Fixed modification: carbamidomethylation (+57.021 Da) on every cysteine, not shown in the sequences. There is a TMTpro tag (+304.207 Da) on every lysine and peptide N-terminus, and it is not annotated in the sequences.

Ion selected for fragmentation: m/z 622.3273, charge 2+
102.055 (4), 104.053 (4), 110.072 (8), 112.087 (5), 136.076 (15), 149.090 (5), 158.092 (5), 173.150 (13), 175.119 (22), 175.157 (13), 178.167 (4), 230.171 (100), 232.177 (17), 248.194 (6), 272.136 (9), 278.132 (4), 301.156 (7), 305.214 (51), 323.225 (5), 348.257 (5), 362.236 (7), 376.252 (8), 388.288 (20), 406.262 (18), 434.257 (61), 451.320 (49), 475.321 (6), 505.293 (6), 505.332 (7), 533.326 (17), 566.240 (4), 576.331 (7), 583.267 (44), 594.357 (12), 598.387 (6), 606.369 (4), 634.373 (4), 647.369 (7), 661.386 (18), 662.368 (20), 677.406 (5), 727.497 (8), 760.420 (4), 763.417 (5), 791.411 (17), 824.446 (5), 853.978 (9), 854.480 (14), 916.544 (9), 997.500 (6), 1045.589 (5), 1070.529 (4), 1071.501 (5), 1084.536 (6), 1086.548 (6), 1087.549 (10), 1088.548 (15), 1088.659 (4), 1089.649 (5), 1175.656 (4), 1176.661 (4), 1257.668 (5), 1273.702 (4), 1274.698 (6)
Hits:
- AVADYMNR [almost certain, 98%]
Mods: only the fixed ones
Formula: C47[13C]7H87N13[15N]2O16S
Precursor error: +3.9 ppm
Explained intensity: 26%
Bond coverage: 5 of 7
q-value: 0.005
Peak annotations: 104.053 imm. M, 112.087 imm. R-NH3, 136.076 imm. Y, 158.092 y1-NH3, 175.119 y1, 272.136 y2-NH3, 305.214 whole tag, 348.257 a1, 376.252 b1, 475.321 b2, 566.240 y4-NH3, 583.267 y4, 661.386 b4, 824.446 b5

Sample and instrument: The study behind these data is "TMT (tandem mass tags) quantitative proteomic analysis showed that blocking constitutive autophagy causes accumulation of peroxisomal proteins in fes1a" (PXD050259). The sample comes from Arabidopsis thaliana. The sample: material: seedlings; medium: MS solid medium. The digest was prepared with trypsin. The instrument in this experiment was Q Exactive HF; ions were fragmented by HCD.